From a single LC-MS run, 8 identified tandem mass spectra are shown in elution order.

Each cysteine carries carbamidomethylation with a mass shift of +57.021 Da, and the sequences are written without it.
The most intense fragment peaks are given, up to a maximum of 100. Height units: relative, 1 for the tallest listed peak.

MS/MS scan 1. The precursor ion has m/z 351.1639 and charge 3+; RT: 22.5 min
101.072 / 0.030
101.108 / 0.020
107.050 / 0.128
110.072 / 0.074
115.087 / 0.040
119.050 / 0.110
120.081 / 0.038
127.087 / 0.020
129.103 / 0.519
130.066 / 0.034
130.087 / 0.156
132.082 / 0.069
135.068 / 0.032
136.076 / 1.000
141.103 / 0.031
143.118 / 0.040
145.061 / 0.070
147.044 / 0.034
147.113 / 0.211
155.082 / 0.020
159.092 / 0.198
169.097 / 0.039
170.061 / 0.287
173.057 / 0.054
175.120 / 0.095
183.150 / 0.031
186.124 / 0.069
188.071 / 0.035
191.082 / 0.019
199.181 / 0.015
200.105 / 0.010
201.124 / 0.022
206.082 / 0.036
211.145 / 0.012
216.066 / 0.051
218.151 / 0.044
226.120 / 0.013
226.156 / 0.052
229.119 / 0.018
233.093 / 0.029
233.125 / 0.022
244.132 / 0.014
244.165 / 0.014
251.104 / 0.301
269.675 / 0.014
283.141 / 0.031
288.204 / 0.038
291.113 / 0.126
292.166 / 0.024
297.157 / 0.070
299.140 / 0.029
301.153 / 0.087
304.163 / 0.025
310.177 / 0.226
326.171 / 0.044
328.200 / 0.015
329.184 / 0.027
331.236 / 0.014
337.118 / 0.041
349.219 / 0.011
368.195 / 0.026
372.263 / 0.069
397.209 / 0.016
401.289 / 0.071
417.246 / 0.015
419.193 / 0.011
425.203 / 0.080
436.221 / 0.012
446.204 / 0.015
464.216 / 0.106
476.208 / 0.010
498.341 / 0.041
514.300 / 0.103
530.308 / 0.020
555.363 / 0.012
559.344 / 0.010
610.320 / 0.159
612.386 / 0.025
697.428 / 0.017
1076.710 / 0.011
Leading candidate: DYYGKDYK - very strong
Modifications: none
Calculated mass: 1050.4658 Da
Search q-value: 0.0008
Precursor neutral mass: 1050.470 Da
Order not shown by the fragments: D1-Y3, G4-K5
Ion assignments: immonium K (101.108) | y_1-H2O (129.103) | y_1-NH3 (130.087) | immonium Y (136.076) | y_1 (147.113) | a_2 (251.104) | y_2-H2O (292.166) | internal GKD (301.153) | y_2 (310.177) | y_3 (425.203) | internal YGKD (464.216) | y_5 (610.320)

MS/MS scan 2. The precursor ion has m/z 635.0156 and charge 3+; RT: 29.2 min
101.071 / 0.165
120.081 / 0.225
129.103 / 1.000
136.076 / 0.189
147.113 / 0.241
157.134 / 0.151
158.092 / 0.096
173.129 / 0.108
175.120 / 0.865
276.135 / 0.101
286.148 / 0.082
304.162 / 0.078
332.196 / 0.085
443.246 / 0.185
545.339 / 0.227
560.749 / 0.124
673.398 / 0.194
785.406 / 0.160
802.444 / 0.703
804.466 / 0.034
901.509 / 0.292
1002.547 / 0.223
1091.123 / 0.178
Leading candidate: KSGTGLAQGTTVEQLKER - strong
Modifications: none
Calculated mass: 1902.0171 Da
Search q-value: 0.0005
Precursor neutral mass: 1902.025 Da
Order not shown by the fragments: K1-T10, L15-K16
Ion assignments: immonium Q (101.071) | y_1-NH3 (158.092) | y_1 (175.120) | y_2-H2O (286.148) | y_2 (304.162) | y_4 (545.339) | y_5 (673.398) | y_6-NH3 (785.406) | y_6 (802.444) | y_7 (901.509) | y_8 (1002.547)

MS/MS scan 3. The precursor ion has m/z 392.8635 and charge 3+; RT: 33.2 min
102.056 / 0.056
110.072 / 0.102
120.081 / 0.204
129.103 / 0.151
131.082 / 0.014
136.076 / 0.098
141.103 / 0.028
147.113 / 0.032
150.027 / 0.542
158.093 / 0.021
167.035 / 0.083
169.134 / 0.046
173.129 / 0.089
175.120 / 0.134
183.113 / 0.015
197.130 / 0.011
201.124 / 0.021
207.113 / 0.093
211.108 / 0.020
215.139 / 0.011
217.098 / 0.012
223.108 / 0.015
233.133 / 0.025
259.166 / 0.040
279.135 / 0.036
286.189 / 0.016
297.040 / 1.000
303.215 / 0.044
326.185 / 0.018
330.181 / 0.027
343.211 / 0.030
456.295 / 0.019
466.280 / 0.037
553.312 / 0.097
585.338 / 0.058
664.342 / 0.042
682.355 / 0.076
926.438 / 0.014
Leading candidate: M[+15.9949]LSFESYKR - very strong
Modifications: oxidation on M1
Calculated mass: 1175.5645 Da
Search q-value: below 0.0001
Precursor neutral mass: 1175.569 Da
Order not shown by the fragments: M1-F4
Ion assignments: immonium E (102.056) | immonium F (120.081) | immonium Y (136.076) | y_1-NH3 (158.093) | y_1 (175.120) | b_2-CH4SO (197.130) | a_2 (233.133) | y_2-NH3 (286.189) | y_2 (303.215) | y_3 (466.280) | y_4 (553.312) | y_5-H2O (664.342) | y_5 (682.355)

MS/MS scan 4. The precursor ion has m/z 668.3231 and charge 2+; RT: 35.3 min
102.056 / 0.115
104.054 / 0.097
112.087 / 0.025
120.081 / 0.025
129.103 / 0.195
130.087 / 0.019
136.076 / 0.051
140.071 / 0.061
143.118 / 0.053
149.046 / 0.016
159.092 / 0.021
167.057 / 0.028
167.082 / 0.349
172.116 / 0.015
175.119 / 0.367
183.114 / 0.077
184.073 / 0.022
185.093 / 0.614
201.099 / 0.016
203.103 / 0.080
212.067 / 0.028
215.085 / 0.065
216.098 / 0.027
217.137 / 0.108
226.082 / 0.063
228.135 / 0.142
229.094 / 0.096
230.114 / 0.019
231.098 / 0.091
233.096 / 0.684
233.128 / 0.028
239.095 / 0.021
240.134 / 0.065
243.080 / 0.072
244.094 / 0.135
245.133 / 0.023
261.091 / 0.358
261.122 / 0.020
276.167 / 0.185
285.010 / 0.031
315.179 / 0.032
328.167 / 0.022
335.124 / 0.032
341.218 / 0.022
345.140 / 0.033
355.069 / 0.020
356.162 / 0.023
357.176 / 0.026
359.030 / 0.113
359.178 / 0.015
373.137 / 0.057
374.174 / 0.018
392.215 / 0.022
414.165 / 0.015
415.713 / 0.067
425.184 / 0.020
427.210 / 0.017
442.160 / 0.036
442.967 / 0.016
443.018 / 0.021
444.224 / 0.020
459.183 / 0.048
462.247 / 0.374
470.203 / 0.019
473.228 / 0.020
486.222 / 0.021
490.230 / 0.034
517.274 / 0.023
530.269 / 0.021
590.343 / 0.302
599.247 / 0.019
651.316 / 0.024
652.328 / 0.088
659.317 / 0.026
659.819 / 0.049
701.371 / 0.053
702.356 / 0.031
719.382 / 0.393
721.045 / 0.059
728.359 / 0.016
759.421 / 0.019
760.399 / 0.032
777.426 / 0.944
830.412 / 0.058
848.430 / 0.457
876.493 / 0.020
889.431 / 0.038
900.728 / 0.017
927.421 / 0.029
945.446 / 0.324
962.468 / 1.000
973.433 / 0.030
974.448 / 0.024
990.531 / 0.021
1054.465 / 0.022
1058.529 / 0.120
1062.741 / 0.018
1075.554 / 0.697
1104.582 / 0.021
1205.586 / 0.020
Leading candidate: EMLNEEKWTR - very strong
Modifications: none
Calculated mass: 1334.6289 Da
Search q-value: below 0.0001
Precursor neutral mass: 1334.632 Da
Order not shown by the fragments: E1-M2
Ion assignments: a_1 (102.056) | immonium M (104.054) | immonium R-NH3 (112.087) | immonium W (159.092) | y_1 (175.119) | internal NE-CO (216.098) | internal ML-CO (217.137) | internal NE-H2O (226.082) | internal LN (228.135) | a_2 (233.096) | b_2-H2O (243.080) | internal NE (244.094) | internal ML (245.133) | b_2 (261.091) | y_2 (276.167) | b_3-H2O (356.162) | internal LNE (357.176) | internal MLN (359.178) | internal NEE (373.137) | b_3 (374.174) | y_6-H2O++ (415.713) | internal EKW (444.224) | y_3 (462.247) | b_4-H2O (470.203) | y_7-NH3++ (473.228) | internal LNEE (486.222) | y_4 (590.343) | b_5-H2O (599.247) | p-H2O++ (659.317) | y_5-H2O (701.371) | y_5-NH3 (702.356) | y_5 (719.382) | y_6-H2O (830.412) | y_6 (848.430) | y_7-NH3 (945.446) | y_7 (962.468) | y_8-NH3 (1058.529) | y_8 (1075.554)

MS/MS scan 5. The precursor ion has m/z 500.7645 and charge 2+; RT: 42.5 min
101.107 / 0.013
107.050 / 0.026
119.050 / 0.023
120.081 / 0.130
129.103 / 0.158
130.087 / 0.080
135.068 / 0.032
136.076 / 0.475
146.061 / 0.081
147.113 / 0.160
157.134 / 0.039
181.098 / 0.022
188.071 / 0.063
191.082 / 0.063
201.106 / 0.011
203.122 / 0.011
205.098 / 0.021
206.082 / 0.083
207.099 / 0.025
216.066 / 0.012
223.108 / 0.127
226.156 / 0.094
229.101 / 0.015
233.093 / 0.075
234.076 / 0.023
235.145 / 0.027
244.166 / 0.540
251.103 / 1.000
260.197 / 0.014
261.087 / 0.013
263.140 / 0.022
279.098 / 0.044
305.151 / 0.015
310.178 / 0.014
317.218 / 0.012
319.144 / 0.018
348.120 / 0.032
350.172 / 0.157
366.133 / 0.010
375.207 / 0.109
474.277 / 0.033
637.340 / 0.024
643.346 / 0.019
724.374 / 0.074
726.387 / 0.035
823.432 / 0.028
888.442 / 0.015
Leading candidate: LPM[+15.9949]YYGLK - very strong
Modifications: oxidation on M3
Calculated mass: 999.5099 Da
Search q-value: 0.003
Precursor neutral mass: 999.514 Da
Order not shown by the fragments: L1-M3
Ion assignments: immonium K (101.107) | y_1-H2O (129.103) | y_1-NH3 (130.087) | immonium Y (136.076) | y_1 (147.113) | y_2 (260.197) | y_3 (317.218) | y_5 (643.346) | y_6-CH4SO (726.387) | y_7-CH4SO (823.432)
Probable co-eluting peptide: DYSYVMPK/2 at m/z 501.74, with y_2 (244.166) | b_2 (279.098) | b_3 (366.133) | y_3 (375.207) | y_4 (474.277) | y_5 (637.340) | y_6 (724.374)

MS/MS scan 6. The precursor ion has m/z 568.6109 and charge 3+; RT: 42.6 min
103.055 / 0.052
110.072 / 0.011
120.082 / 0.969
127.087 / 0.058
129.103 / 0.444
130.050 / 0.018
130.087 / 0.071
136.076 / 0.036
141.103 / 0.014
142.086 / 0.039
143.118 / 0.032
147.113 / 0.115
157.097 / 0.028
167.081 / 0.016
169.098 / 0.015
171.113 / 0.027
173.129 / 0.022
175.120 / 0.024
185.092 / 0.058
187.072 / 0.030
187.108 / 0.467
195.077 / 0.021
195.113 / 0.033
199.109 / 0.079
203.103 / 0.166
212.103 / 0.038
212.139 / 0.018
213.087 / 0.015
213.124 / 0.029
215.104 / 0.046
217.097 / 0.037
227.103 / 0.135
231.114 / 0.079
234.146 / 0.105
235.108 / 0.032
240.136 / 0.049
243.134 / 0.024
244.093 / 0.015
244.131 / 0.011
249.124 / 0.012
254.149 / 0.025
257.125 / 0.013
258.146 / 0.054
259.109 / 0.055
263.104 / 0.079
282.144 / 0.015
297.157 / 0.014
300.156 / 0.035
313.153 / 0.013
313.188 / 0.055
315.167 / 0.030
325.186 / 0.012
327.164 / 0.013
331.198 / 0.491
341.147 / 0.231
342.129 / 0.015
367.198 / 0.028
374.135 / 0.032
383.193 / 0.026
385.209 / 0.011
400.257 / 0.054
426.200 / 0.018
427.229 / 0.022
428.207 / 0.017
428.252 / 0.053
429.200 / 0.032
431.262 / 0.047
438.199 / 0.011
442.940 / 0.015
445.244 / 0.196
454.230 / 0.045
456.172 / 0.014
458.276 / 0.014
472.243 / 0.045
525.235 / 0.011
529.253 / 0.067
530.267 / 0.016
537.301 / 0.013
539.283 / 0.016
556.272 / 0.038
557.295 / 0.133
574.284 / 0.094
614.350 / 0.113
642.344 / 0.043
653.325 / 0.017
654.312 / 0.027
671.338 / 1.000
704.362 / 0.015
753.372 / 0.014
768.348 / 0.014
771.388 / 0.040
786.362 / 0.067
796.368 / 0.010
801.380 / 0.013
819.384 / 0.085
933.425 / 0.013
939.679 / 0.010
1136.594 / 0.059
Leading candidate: DVKEGIEFDPENPSK - very strong
Modifications: none
Calculated mass: 1702.8050 Da
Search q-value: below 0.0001
Precursor neutral mass: 1702.811 Da
Order not shown by the fragments: K3-E4
Ion assignments: immonium F (120.082) | y_1-H2O (129.103) | y_1-NH3 (130.087) | internal GI-CO (143.118) | y_1 (147.113) | y_3-H2O++ (157.097) | internal PS-H2O (167.081) | internal GI (171.113) | internal PS (185.092) | internal EG (187.072) | a_2 (187.108) | internal PE-CO (199.109) | internal NP (212.103) | internal DP (213.087) | b_2 (215.104) | internal PE (227.103) | y_2 (234.146) | internal FD-CO (235.108) | internal KE-H2O (240.136) | internal IE (243.134) | internal EN (244.093) | internal KE (258.146) | internal FD (263.104) | internal EGI-H2O (282.144) | internal KEG-H2O (297.157) | internal EGI (300.156) | y_3-H2O (313.188) | internal KEG (315.167) | b_3-H2O (325.186) | y_6-H2O++ (327.164) | y_3 (331.198) | internal PEN (341.147) | internal DPE (342.129) | y_4-H2O (427.229) | y_4-NH3 (428.207) | internal KEGI (428.252) | internal EGIE (429.200) | internal PENP (438.199) | y_4 (445.244) | b_4-H2O (454.230) | internal DPEN (456.172) | b_4 (472.243) | b_5 (529.253) | y_14+++ (530.267) | y_5-H2O (556.272) | y_5 (574.284) | a_6 (614.350) | b_6 (642.344) | y_6-H2O (653.325) | y_6-NH3 (654.312) | y_6 (671.338) | b_7-H2O (753.372) | y_7-H2O (768.348) | b_7 (771.388) | y_7 (786.362) | y_8 (933.425)

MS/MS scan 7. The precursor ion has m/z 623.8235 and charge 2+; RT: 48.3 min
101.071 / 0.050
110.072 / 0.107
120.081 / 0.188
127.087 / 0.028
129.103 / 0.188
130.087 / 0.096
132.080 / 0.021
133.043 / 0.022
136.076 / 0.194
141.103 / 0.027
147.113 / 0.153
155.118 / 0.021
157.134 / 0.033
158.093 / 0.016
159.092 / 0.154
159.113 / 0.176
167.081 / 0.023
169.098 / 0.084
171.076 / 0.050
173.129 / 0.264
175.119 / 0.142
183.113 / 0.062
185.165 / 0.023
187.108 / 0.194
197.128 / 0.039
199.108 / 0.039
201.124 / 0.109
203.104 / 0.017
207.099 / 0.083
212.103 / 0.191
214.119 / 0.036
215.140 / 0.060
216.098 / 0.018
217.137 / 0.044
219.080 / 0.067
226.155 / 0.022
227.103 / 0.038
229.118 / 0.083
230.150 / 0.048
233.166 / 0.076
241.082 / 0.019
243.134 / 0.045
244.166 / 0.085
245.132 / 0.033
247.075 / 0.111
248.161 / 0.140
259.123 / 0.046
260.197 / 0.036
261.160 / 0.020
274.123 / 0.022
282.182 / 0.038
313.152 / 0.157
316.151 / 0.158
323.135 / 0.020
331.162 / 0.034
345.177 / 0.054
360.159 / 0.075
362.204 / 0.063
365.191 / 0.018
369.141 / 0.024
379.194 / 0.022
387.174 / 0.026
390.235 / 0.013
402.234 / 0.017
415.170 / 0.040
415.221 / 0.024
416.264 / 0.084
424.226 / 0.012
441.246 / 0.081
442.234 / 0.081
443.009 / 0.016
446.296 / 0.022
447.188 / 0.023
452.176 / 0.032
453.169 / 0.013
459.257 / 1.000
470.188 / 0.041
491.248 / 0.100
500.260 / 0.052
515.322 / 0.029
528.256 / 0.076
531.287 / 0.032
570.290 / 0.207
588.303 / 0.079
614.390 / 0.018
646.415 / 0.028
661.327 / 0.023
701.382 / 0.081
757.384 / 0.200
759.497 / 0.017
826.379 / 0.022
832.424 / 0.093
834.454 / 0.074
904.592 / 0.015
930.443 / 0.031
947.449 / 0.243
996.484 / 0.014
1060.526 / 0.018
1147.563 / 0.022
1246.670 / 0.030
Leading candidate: VSIDMLEPNTK - very strong
Modifications: none
Calculated mass: 1245.6275 Da
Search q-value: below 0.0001
Precursor neutral mass: 1245.632 Da
Order not shown by the fragments: none
Ion assignments: y_1-H2O (129.103) | y_1-NH3 (130.087) | y_1 (147.113) | a_2 (159.113) | b_2-H2O (169.098) | internal SI-CO (173.129) | internal SI-H2O (183.113) | b_2 (187.108) | internal EP-CO (199.108) | internal SI (201.124) | internal PN (212.103) | internal LE-CO (215.140) | internal NT (216.098) | internal ML-CO (217.137) | internal DM-CO (219.080) | internal EP (227.103) | internal ID (229.118) | y_2-H2O (230.150) | internal LE (243.134) | internal ML (245.132) | internal DM (247.075) | y_2 (248.161) | b_3-H2O (282.182) | internal PNT (313.152) | internal SID (316.151) | y_3-NH3 (345.177) | internal IDM (360.159) | y_3 (362.204) | b_4 (415.221) | y_4-H2O (441.246) | y_4-NH3 (442.234) | internal SIDM (447.188) | y_4 (459.257) | y_5-H2O (570.290) | y_5 (588.303) | y_6 (701.382) | y_7 (832.424) | y_8 (947.449) | y_9 (1060.526) | y_10 (1147.563)
Probable co-eluting peptide: YGGHLPNSIGIPEDQLR/3 at m/z 622.66, with y_1 (175.119) | b_4 (415.170) | y_3 (416.264) | b_5 (528.256) | y_4 (531.287) | y_6 (757.384) | b_8 (826.379)

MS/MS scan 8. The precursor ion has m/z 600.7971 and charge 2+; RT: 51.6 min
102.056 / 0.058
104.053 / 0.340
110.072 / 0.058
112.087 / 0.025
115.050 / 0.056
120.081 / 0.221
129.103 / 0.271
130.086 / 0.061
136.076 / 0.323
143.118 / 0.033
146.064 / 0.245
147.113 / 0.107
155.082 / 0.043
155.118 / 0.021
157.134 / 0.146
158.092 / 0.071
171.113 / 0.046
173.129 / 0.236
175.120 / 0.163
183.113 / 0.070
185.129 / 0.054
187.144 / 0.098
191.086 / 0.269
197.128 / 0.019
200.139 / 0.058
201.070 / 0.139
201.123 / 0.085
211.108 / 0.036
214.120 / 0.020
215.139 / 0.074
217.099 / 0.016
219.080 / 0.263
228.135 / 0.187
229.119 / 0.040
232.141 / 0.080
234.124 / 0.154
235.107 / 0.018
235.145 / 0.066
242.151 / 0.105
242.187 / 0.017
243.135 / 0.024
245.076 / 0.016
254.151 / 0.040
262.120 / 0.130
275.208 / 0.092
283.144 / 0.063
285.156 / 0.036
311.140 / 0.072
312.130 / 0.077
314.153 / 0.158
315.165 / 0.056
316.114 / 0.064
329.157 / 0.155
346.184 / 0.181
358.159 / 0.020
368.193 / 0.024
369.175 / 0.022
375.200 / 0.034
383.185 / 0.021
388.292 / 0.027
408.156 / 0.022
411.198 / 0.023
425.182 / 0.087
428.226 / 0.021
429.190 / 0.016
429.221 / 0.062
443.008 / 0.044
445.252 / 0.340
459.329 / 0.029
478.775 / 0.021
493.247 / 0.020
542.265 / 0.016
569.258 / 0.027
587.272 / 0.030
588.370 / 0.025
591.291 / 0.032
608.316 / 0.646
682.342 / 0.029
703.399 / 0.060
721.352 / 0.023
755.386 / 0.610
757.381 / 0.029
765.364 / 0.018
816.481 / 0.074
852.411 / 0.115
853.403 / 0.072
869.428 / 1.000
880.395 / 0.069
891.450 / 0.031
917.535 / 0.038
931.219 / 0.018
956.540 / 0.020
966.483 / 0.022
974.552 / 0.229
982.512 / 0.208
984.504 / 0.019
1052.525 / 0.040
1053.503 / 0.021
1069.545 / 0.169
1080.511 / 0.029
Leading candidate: MSINFYVNGR - very strong
Modifications: none
Calculated mass: 1199.5757 Da
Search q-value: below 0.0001
Precursor neutral mass: 1199.580 Da
Order not shown by the fragments: none
Ion assignments: immonium M (104.053) | immonium R-NH3 (112.087) | immonium F (120.081) | immonium Y (136.076) | y_1-NH3 (158.092) | internal SI-CO (173.129) | y_1 (175.120) | internal SI-H2O (183.113) | a_2 (191.086) | internal IN-CO (200.139) | b_2-H2O (201.070) | internal SI (201.123) | internal VN (214.120) | b_2 (219.080) | internal IN (228.135) | y_2 (232.141) | internal NF-CO (234.124) | internal NF (262.120) | internal FY-CO (283.144) | internal FY (311.140) | b_3-H2O (314.153) | internal SIN (315.165) | y_3-NH3 (329.157) | y_3 (346.184) | internal NFY (425.182) | y_4-NH3 (428.226) | y_4 (445.252) | y_5-NH3 (591.291) | y_5 (608.316) | y_6 (755.386) | y_7 (869.428) | y_8 (982.512) | y_9-NH3 (1052.525) | y_9 (1069.545)

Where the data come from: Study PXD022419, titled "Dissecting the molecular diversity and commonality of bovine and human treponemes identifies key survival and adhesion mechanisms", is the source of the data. Comparative genomics of bovine digital dermatitis treponemes, human treponemes and a bovine gastrointestinal treponeme, supported by shotgun proteomics of the sequenced strains grown in routine culture. Proteomes were used to confirm expression of genes unique to bovine strains, such as the phosphate utilisation cluster and the mannuronic acid sugar pathway. Conditions of this sample: material: cell pellet. The protease here was trypsin. Data were collected on Q Exactive.